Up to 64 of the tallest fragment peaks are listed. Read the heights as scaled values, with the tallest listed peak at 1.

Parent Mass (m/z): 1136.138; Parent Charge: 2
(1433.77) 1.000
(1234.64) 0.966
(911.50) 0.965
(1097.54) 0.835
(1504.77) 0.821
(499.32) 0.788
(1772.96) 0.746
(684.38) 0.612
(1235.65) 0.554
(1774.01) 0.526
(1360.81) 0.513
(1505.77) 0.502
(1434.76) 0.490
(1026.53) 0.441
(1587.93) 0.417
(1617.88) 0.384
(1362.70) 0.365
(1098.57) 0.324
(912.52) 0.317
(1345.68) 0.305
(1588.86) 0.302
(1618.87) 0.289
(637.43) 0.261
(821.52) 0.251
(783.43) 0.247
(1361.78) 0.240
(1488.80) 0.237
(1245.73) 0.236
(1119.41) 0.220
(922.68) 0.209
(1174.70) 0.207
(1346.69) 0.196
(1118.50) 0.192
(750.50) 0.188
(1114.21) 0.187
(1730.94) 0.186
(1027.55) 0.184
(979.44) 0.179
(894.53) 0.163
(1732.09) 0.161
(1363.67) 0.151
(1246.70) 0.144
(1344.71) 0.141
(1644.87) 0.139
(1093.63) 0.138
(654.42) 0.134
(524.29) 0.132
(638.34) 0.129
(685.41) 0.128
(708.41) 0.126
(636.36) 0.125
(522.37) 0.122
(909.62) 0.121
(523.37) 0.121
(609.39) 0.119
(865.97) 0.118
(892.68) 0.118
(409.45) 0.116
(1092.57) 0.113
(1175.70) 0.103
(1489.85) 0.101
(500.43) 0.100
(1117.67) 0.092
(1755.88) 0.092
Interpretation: NSILLLLAAQHADQVGQPQVR
Est. probability: 99%
Close rivals: none found
Modified residues: none; Formula: C99H167N31O30; Calculated monoisotopic mass: 2270.2495 Da; Explained intensity: 92%; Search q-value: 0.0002; Neutral mass: 2270.261 Da; Order not shown by the fragments: N1-L4, P18-R21
Assignments:
* 1433.77 = y13
* 1234.64 = y11
* 911.50 = y8
* 1097.54 = y10
* 1504.77 = y14
* 499.32 = y4
* 1772.96 = b17
* 684.38 = y6
* 1235.65 = y11 isotope
* 1774.01 = b17 isotope
* 1360.81 = b13
* 1505.77 = y14 isotope
* 1434.76 = y13 isotope
* 1026.53 = y9
* 1587.93 = b15
* 1617.88 = y15
* 1362.70 = y12
* 1098.57 = y10 isotope
* 912.52 = y8 isotope
* 1345.68 = y12-NH3
* 1588.86 = b15 isotope
* 1618.87 = y15 isotope
* 637.43 = b6-NH3
* 821.52 = b8-NH3
* 783.43 = y7
* 1361.78 = b13 isotope
* 1488.80 = b14
* 1245.73 = b12
* 922.68 = y17++
* 1174.70 = b11
* 1346.69 = y12-NH3 isotope
* 750.50 = b7-NH3
* 1730.94 = y16
* 1027.55 = y9 isotope
* 894.53 = y8-NH3
* 1732.09 = y16 isotope
* 1363.67 = y12 isotope
* 1246.70 = b12 isotope
* 1344.71 = y12-H2O
* 1644.87 = b16
* 654.42 = b6
* 524.29 = b5-NH3
* 638.34 = b6-NH3 isotope
* 685.41 = y6 isotope
* 708.41 = y13-H2O++
* 636.36 = b6-H2O
* 909.62 = b9
* 609.39 = y5-H2O
* 865.97 = y16++
* 892.68 = b9-NH3
* 1175.70 = b11 isotope
* 1489.85 = b14 isotope
* 500.43 = y4 isotope
* 1755.88 = b17-NH3

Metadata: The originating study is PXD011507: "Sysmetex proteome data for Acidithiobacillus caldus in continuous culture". The biological material was derived from Acidithiobacillus caldus. Recorded for this sample: strain: DSM 8584; genome: GCF_000175575.2; setting: axenic continuous culture, 38 °C; medium: Mackintosh basal salt medium with 5 mM potassium tetrathionate, pH 2.0. The protease here was trypsin. Instrument = LTQ Orbitrap Elite; fragmentation = CID. Fragment m/z values are accurate only to about 0.5.